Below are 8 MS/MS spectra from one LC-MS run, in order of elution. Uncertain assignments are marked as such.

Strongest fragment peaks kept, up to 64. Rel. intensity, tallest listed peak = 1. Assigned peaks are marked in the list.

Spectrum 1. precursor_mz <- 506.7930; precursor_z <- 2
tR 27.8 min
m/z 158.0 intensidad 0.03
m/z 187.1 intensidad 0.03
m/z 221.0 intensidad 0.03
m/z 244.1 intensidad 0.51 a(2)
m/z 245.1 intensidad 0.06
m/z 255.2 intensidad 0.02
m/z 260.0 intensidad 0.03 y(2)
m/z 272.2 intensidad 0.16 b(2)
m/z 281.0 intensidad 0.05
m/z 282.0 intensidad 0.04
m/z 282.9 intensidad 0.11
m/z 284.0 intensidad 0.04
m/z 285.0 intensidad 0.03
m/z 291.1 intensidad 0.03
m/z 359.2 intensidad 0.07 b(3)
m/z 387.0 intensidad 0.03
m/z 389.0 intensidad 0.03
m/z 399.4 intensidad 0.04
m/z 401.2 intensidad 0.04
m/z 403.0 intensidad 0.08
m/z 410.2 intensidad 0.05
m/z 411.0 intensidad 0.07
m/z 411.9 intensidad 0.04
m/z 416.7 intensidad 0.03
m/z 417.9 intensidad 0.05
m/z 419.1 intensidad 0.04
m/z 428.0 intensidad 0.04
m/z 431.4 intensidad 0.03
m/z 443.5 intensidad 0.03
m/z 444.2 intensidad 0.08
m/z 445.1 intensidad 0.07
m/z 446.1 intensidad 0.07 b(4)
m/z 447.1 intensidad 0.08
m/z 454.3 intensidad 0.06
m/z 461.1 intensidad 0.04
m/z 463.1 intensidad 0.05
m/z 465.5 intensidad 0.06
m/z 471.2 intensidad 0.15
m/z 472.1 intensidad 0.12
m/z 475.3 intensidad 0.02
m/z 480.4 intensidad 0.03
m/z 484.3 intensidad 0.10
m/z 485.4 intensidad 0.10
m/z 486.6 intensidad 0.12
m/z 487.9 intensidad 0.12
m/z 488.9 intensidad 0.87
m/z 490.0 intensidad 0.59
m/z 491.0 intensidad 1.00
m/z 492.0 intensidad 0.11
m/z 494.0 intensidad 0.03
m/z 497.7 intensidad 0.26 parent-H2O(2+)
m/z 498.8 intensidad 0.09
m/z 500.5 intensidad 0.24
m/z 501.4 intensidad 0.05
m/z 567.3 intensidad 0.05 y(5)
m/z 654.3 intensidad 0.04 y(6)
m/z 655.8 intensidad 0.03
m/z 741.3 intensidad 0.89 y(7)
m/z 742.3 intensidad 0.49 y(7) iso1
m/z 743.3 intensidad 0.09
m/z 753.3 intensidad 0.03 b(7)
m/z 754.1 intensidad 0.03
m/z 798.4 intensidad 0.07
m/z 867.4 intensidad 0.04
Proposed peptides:
#1 [Carbamidomethyl]-TISSGIHLK (25%)

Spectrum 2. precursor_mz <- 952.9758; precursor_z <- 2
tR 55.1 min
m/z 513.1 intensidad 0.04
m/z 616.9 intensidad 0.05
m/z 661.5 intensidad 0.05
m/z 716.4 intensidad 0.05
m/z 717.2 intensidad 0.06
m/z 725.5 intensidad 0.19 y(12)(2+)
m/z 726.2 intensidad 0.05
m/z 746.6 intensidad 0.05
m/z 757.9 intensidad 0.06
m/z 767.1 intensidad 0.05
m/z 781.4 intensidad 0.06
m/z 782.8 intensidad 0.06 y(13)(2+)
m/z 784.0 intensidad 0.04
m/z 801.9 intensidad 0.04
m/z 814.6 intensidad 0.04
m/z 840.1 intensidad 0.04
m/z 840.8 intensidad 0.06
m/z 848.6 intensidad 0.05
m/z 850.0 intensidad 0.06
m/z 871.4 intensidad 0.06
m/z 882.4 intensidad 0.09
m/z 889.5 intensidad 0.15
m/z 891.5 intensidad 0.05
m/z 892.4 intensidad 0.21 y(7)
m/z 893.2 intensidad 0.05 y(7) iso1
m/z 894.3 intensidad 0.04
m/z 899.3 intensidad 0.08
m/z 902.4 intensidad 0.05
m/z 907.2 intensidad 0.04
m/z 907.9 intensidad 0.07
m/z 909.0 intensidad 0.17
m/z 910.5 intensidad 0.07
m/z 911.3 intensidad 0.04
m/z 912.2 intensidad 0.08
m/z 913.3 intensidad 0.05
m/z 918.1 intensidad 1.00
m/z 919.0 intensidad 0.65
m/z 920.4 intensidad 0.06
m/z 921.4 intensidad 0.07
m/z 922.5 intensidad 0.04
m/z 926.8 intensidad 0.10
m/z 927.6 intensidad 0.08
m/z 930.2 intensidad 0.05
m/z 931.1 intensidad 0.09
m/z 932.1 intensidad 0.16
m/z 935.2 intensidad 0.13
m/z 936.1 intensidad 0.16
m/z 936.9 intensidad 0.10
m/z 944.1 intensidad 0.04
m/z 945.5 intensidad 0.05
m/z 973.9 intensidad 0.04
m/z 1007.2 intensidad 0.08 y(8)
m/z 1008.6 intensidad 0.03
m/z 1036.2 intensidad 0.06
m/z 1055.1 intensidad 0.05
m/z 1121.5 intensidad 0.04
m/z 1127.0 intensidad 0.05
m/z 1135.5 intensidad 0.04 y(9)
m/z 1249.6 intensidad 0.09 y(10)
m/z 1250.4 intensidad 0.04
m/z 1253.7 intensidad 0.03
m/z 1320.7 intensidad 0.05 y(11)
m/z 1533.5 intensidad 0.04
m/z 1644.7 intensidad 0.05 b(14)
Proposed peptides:
#1 [Carbamidomethyl]-GLIDEANQDFTNRINK (35%)

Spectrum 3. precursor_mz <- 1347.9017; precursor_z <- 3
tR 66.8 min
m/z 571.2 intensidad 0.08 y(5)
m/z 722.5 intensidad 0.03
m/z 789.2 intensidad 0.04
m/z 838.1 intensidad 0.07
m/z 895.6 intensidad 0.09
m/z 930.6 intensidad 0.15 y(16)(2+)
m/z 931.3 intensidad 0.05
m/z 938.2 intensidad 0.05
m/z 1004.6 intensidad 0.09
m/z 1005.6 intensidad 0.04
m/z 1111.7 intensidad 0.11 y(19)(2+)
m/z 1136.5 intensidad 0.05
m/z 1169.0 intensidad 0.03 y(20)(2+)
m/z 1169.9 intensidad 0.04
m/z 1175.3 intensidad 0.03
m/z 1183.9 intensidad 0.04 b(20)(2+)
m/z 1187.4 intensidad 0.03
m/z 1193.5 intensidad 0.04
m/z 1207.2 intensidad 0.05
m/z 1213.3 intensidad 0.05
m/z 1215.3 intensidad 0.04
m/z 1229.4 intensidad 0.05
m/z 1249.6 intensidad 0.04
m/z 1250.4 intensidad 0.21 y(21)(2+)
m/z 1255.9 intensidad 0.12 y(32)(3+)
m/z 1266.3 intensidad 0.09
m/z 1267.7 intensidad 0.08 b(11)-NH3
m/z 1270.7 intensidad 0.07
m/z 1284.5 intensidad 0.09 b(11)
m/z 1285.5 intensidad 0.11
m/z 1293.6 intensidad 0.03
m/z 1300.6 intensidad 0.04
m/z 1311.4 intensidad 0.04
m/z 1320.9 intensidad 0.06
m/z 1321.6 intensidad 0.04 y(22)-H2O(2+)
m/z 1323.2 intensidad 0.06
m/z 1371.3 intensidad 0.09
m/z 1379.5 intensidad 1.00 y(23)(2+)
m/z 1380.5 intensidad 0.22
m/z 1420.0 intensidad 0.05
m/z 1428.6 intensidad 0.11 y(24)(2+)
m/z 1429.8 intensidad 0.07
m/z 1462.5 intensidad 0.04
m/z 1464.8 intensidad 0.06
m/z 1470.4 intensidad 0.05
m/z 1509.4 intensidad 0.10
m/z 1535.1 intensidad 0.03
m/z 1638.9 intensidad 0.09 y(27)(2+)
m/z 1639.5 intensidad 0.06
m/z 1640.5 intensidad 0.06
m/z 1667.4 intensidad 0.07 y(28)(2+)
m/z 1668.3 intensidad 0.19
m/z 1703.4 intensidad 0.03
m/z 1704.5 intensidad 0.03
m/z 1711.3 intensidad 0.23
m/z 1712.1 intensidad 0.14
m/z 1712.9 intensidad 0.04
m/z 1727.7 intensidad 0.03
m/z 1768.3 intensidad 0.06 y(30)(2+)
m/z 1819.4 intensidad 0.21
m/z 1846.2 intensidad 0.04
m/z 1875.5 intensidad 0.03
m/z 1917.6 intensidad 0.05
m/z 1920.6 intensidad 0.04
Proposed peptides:
#1 YIQTDSGPYC[Carbamidomethyl]VPC[Carbamidomethyl]YDNTFANTC[Carbamidomethyl]AEC[Carbamidomethyl]QQLIGHDSR via the M+1 peak (55%)
#2 YIQTDSGPYC[Carbamidomethyl]VPC[Carbamidomethyl]YDNTFAN[Deamidated]TC[Carbamidomethyl]AEC[Carbamidomethyl]QQLIGHDSR (15%)
A deamidated peptide is hard to tell from a heavier isotope of the unmodified one.

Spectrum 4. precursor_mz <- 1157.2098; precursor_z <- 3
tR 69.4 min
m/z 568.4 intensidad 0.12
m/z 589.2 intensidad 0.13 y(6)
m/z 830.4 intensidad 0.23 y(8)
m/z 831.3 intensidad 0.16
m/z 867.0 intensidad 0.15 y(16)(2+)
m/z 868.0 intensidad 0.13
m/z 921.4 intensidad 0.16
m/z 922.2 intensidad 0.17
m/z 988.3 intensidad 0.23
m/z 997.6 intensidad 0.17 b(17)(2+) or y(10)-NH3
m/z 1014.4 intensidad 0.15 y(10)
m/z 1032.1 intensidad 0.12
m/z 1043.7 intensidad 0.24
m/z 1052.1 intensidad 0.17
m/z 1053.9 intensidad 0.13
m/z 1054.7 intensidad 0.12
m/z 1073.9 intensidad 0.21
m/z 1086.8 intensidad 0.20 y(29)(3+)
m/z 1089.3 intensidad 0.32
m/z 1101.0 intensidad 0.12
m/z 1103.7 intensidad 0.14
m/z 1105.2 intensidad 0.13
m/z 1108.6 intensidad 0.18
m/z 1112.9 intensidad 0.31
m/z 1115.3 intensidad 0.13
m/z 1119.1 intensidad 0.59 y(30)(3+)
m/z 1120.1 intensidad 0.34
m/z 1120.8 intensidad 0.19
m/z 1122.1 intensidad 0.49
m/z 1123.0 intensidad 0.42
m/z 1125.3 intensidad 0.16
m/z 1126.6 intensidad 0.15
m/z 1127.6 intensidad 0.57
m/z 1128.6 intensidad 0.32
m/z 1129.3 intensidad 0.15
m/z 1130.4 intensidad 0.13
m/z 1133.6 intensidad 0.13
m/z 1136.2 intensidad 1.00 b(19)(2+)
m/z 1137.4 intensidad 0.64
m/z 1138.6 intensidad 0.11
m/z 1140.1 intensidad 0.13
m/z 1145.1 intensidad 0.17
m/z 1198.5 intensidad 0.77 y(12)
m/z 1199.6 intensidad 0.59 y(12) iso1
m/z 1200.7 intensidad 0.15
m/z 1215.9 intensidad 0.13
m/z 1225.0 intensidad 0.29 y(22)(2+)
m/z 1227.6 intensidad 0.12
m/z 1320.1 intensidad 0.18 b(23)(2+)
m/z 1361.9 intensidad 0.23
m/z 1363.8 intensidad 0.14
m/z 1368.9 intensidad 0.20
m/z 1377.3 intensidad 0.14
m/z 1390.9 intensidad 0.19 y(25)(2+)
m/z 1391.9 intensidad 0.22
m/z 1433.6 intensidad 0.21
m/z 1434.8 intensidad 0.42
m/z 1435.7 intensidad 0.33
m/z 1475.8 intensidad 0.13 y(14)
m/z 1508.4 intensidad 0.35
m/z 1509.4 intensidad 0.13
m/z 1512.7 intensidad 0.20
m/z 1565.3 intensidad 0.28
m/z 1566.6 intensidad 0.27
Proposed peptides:
#1 NPENFSGC[Carbamidomethyl]DFAQQIQKENYPSAILQAQAGDK via the M+1 peak (45%)
#2 NPENFSGC[Carbamidomethyl]DFAQQIQ[Deamidated]KENYPSAILQAQAGDK (25%)
#3 NPENFSGC[Carbamidomethyl]DFAQQ[Deamidated]IQKENYPSAILQAQAGDK (10%)

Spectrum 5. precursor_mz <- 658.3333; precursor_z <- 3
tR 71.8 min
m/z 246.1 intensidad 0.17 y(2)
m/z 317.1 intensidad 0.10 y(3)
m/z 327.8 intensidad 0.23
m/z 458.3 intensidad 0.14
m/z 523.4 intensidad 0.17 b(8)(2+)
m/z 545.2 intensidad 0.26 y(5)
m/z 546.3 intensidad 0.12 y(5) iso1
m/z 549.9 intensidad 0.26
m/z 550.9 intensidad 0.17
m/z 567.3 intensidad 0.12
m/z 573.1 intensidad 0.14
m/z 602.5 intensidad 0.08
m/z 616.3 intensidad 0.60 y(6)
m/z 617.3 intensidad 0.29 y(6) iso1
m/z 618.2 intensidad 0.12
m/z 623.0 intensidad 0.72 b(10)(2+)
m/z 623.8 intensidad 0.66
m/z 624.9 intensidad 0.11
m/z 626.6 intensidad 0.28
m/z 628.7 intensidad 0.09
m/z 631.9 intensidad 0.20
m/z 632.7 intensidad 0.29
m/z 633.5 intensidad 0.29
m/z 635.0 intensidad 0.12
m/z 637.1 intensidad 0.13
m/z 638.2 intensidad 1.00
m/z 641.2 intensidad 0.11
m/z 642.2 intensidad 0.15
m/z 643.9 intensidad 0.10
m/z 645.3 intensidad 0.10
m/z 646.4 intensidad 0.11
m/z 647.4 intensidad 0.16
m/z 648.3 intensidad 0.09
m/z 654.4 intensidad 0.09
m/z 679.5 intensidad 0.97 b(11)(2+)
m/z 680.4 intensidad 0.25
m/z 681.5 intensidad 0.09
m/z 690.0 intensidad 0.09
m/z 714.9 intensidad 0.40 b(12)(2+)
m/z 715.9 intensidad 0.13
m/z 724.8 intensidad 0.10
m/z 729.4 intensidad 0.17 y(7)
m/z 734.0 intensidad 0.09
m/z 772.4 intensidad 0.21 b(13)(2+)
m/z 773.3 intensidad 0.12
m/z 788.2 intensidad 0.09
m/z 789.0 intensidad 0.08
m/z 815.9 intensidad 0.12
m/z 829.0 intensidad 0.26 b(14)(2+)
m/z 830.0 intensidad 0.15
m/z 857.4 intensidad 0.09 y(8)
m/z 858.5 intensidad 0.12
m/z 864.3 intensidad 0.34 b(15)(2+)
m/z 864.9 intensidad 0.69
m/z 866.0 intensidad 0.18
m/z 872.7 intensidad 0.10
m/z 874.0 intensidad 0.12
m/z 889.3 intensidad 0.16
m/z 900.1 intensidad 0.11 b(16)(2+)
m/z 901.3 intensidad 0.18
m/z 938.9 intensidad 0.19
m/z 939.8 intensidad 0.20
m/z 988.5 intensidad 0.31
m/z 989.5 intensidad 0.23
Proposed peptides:
#1 [Carbamidomethyl]-C[Carbamidomethyl]DRVDQLTAQLADLAAR (50%)

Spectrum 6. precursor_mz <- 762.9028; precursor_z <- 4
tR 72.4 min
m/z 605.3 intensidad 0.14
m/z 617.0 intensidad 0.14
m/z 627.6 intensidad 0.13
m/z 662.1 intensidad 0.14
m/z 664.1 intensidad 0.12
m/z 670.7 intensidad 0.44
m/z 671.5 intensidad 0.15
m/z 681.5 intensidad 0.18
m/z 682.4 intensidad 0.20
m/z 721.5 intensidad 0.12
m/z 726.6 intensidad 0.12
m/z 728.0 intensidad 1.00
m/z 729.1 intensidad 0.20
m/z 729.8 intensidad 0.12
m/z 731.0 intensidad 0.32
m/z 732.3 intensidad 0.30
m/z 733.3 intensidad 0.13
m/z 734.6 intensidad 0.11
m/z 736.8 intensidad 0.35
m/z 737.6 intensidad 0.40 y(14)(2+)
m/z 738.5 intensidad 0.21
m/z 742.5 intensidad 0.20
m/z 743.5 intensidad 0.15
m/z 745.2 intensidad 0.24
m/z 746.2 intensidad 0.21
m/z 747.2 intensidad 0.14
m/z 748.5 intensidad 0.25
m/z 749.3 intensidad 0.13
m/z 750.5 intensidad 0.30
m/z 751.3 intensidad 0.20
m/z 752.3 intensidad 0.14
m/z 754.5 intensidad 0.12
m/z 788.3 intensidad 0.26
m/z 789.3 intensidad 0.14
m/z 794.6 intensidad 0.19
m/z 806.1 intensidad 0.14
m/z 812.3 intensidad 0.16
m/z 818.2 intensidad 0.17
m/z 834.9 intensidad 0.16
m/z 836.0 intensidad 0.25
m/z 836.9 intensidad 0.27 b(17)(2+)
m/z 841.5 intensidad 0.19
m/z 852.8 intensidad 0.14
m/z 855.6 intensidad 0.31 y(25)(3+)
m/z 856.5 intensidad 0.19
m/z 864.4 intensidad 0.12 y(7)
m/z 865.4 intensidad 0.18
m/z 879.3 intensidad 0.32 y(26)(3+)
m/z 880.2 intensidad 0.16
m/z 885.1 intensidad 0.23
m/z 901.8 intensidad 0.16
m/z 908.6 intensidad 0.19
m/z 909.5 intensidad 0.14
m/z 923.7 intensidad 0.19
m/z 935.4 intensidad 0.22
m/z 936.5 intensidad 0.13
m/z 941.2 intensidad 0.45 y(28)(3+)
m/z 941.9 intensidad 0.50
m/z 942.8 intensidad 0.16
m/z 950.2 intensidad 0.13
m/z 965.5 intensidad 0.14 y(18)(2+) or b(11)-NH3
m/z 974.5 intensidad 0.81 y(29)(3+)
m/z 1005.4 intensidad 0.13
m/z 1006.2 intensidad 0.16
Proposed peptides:
#1 KVADALANAAGHLDDLPGALSALSDLH[Carbamidomethyl]AHK (15%)
#2 KVADALANAAGHLDDLPGALSALSDLHAH[Carbamidomethyl]K (15%)
#3 KVADALANAAGHLDDLPGALSALSD[Carbamidomethyl]LHAHK (10%)
The doubt is over which residue is modified.

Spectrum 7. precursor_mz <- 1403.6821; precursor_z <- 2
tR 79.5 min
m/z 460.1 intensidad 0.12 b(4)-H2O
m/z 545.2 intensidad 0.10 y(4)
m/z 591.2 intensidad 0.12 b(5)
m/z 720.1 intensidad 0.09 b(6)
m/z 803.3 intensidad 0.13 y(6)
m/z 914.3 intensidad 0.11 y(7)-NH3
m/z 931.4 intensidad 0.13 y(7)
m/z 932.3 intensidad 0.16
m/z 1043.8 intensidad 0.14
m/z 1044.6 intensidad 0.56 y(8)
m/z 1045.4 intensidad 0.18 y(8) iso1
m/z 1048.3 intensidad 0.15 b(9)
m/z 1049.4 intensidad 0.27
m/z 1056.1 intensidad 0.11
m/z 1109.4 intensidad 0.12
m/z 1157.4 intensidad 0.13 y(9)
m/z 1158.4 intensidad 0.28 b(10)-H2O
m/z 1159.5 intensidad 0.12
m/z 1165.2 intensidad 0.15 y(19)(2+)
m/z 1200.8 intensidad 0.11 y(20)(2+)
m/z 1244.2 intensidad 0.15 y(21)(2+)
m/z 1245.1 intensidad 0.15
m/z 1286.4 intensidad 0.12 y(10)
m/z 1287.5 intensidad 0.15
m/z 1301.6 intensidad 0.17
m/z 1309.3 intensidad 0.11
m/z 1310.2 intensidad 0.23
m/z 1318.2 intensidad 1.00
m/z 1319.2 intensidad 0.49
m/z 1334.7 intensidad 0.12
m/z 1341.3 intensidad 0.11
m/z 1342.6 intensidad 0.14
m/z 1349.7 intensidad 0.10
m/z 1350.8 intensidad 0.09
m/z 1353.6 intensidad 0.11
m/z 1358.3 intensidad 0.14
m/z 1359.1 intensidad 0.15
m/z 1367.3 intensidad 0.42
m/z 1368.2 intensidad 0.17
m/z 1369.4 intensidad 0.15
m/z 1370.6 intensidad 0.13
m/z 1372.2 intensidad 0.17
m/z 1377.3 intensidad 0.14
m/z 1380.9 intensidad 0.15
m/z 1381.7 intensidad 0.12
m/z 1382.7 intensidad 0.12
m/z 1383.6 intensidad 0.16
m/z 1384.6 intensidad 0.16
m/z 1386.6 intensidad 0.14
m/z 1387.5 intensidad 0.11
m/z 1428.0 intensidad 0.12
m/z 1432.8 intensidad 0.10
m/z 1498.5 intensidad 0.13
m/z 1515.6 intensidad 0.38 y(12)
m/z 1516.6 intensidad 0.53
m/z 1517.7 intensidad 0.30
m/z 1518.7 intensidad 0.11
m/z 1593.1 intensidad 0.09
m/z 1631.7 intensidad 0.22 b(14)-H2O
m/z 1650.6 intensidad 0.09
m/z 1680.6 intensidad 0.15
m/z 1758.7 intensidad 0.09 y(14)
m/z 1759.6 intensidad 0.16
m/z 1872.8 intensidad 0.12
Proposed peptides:
#1 [Carbamidomethyl]-DFSALESQLQDTQELLQEENRQK (65%)
#2 D[Carbamidomethyl]FSALESQLQDTQELLQEENRQK (10%)
The doubt is over which residue is modified.

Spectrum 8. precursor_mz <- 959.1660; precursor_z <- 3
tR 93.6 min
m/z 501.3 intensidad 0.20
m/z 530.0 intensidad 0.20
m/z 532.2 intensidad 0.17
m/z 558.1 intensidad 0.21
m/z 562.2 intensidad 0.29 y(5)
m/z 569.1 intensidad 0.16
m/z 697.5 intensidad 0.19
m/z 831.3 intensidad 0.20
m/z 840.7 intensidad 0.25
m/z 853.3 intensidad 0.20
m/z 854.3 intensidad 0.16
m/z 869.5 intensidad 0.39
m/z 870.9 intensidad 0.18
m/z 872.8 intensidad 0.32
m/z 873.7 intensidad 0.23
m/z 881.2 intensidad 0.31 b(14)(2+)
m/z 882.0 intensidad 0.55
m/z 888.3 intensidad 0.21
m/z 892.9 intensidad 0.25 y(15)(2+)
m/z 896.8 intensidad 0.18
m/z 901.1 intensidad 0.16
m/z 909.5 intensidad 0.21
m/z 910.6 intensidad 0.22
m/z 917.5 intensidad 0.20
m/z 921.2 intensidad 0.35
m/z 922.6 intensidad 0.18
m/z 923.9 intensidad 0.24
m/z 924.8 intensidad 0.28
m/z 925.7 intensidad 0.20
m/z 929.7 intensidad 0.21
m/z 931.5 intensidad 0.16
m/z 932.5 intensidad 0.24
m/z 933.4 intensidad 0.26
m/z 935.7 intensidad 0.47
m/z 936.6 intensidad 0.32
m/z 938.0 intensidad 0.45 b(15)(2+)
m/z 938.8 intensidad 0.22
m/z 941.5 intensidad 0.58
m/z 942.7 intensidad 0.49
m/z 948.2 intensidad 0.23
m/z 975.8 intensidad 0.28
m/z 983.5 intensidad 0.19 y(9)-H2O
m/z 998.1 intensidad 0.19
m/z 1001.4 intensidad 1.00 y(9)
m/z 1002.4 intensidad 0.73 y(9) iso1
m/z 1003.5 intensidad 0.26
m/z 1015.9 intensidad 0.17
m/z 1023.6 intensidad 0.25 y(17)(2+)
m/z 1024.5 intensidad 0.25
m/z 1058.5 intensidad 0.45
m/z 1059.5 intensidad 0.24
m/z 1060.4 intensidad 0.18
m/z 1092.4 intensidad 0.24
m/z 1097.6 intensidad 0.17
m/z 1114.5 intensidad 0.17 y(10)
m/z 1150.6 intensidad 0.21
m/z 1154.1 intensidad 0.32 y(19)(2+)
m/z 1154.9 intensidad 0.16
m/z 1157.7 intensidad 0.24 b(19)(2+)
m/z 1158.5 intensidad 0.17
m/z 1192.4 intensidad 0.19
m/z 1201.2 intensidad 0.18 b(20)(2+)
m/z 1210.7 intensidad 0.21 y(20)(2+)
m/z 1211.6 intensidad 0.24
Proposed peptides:
#1 NLEVLNFFNNQIE[Carbamidomethyl]ELPTQISSLQK (15%)
#2 NLEVLNFFNNQIEE[Carbamidomethyl]LPTQISSLQK (15%)
The doubt is over which residue is modified.

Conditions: Peptides were produced with trypsin as the protease. Precursors were fragmented using CID. Fragment tolerance: 0.5 m/z.